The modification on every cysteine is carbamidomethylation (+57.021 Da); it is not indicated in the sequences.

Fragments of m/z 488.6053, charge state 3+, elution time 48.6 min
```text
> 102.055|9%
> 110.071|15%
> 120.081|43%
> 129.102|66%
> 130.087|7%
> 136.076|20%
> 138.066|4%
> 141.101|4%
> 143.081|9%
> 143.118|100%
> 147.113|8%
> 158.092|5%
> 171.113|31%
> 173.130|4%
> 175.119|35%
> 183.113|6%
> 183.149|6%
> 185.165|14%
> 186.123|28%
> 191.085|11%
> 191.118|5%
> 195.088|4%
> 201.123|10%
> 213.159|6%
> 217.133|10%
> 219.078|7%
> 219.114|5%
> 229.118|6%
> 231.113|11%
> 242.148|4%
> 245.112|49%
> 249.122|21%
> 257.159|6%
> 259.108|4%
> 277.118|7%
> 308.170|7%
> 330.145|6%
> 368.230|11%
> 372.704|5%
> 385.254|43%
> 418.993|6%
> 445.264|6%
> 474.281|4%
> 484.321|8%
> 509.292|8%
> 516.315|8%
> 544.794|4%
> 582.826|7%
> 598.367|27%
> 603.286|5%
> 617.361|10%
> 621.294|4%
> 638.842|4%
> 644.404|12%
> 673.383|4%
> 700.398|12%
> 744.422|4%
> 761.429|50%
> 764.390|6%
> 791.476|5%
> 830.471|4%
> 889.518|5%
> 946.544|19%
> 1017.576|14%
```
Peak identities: immonium E = 102.055, immonium F = 120.081, immonium Y = 136.076, a2 = 143.118, y1-NH3 = 158.092, b2 = 171.113, y1 = 175.119, int. GK = 186.123, int. VE-CO = 201.123, int. VE = 229.118, int. EF-CO = 249.122, int. AGK = 257.159, int. EF-H2O = 259.108, int. EF = 277.118, y3-NH3 = 368.230, y6-NH3^2 = 372.704, y3 = 385.254, y7^2 = 445.264, y4 = 484.321, y9^2 = 509.292, y10^2 = 582.826, y5 = 598.367, y11-NH3^2 = 638.842, y6 = 761.429, y7 = 889.518, y8 = 946.544, y9 = 1017.576
Possible peptides:
  AVEFAGKYNVPLR: 99%
Chemical formula: C68H106N18O18
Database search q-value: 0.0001
Precursor neutral mass: 1462.794 Da

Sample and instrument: The protease used was trypsin. Instrument = Q Exactive; fragmentation = HCD.